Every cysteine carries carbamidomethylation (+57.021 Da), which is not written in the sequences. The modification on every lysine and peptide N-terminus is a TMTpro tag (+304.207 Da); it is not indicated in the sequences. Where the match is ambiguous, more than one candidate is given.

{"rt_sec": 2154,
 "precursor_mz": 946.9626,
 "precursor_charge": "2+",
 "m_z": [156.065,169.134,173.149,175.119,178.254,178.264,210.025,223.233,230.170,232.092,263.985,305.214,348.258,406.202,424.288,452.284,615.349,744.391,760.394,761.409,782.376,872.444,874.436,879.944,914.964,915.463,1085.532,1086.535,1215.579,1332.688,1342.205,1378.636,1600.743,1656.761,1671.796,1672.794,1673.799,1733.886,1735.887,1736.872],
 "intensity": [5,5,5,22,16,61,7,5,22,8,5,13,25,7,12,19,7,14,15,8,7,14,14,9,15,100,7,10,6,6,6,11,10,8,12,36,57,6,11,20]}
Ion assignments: 175.119 [y1], 406.202 [y4], 760.394 [y8], 874.436 [y9], 452.284 [b1], 615.349 [b2], 744.391 [b3], 872.444 [b4], 1085.532 [y11-CH4SO], 424.288 [a1], 914.964 [parent-CH4SO²⁺], 305.214 [whole tag], 1086.535 [y11-CH4SO M+1]
Peptide call: FYEQM(+15.99)NGPVTSGSR - high, 99%
Calculated monoisotopic mass: 1891.9059 Da | Precursor error: +2.5 ppm | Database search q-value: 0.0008 | From protein: Elongation factor 1-delta (Eef1d, P57776) | Protein positions: 25-38 | Organism: Mus musculus | Precursor neutral mass: 1891.911 Da | Order not fixed by the main ion series: G7-T10, S11-S13

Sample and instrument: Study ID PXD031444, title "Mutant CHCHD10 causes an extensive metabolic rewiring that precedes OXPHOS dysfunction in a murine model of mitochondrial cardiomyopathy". Material from Mus musculus was analysed. Sample conditions: material: heart. The protease here was trypsin. Acquired on Orbitrap Fusion Lumos with HCD.